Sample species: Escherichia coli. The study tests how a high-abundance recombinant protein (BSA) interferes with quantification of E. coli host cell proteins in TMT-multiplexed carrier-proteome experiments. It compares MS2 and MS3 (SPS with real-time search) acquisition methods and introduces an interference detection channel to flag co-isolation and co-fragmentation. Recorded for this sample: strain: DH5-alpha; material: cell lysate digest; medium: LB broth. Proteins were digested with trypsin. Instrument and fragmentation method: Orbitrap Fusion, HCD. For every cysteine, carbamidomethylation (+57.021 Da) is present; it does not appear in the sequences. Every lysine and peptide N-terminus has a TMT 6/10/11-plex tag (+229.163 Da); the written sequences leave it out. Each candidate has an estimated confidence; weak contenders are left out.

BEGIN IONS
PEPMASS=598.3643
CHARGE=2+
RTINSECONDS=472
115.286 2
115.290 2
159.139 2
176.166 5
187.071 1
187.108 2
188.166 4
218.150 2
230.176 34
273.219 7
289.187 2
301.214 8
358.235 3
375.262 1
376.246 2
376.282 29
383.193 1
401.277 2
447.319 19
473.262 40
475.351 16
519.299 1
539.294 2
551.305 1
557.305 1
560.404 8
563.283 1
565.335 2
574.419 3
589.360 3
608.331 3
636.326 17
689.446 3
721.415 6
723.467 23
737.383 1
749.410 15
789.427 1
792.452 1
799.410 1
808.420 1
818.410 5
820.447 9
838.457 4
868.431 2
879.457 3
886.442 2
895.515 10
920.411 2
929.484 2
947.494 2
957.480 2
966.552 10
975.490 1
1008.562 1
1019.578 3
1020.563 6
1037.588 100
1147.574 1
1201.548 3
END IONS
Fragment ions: b3 = 473.262; y1 = 376.282; y4 = 723.467; y2 = 447.319; b4 = 636.326; b5 = 749.410; y6 = 895.515; b6 = 820.447; y3 = 560.404; b1 = 301.214; a1 = 273.219; a5 = 721.415; p-H2O^2 = 589.360; b2 = 358.235; a4 = 608.331; a6 = 792.452
Top hit: AGDYIAK
P(correct): 0.99
Other contenders: none
Modifications: only the fixed ones; Precursor mass error: +10.6 ppm; Share of listed intensity explained: 45%; Bonds covered: 6 of 6; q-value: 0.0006; From protein: Ribose import binding protein RbsB (rbsB, P02925); Precursor neutral mass: 1194.714 Da; Peptide ends: one end was not made by the enzyme; Residues whose order the peaks leave open: none